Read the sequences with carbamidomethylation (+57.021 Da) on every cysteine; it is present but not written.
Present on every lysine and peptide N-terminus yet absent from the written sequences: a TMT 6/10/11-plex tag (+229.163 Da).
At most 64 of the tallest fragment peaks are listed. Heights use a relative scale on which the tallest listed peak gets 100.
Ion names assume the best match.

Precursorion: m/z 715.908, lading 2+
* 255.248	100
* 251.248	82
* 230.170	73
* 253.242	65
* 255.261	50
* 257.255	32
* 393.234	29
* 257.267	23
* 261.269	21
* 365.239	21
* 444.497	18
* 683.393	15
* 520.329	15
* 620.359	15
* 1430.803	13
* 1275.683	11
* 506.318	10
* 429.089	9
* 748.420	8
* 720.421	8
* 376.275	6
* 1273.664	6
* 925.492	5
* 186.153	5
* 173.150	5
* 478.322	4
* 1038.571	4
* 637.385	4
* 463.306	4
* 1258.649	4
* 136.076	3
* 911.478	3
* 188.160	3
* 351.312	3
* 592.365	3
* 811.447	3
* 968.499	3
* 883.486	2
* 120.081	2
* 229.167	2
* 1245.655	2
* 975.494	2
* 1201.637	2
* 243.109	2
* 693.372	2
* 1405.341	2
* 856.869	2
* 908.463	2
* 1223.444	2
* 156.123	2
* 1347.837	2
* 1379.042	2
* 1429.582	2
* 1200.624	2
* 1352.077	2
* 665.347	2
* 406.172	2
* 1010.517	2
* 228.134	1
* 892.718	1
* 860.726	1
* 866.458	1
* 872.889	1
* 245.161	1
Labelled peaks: {"y_1 +K": 376.28, "y_2 +S": 463.31, "y_3 +G": 520.33, "y_4 +Y": 683.39, "y_5 +Q": 811.45, "y_6 +N": 925.49, "y_7 +L": 1038.57, "b_1 +Y": 393.23, "b_2 +L": 506.32, "b_3 +N": 620.36, "b_4 +Q": 748.42, "b_5 +Y": 911.48, "b_6 +G": 968.50, "y_6-NH3": 908.46, "a_1": 365.24, "a_2": 478.32, "a_3": 592.37, "a_4": 720.42, "a_5": 883.49, "precursor": 1430.80, "int. NQY": 406.17, "Y immonium": 136.08, "cleaved tag": 230.17}
Ranking: {"YLNQYGSK": 0.99}
Monoisotopic mass: 1429.7971 Da | Explained intensity: 34% | Protein's organism: Cyprinodon variegatus | Residues whose order the peaks leave open: none

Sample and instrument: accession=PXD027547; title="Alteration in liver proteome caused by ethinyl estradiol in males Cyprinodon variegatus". organism=Cyprinodon variegatus. Digested with trypsin. What were the spectra measured on? LTQ Orbitrap Elite.